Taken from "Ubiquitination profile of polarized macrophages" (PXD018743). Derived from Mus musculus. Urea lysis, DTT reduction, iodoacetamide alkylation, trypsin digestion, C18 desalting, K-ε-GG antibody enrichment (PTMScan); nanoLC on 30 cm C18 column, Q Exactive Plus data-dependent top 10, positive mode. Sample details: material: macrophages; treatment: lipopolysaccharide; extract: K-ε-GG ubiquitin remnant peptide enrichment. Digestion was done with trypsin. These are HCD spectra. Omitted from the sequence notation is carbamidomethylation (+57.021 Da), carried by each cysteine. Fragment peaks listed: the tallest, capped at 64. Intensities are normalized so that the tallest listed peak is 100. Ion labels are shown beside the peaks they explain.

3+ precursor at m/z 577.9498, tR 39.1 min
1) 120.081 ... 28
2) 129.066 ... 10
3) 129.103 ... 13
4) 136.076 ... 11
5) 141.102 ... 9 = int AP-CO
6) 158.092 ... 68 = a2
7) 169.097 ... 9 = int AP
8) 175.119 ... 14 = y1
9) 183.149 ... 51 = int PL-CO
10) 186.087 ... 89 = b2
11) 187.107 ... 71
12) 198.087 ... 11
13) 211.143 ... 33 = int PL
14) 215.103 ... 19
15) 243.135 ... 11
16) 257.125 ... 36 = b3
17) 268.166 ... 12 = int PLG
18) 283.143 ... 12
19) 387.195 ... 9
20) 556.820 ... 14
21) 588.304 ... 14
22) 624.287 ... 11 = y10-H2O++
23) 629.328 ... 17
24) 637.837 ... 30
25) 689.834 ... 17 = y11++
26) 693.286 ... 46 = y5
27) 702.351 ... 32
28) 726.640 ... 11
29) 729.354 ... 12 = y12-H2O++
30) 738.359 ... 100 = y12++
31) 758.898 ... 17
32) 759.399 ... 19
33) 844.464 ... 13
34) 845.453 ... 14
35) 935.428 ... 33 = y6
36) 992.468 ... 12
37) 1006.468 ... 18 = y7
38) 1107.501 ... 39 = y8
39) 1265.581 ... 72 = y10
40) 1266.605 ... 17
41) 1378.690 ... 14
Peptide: NAAPLGTTAK[GG]EEMER, 99%
Modifications: a diglycine remnant of ubiquitin on K10 | Mass error: +1.1 ppm | Intensity explained: 62% | Organism: Mus musculus | Order taken from the database: N1-A2, G6-T7, E11-E14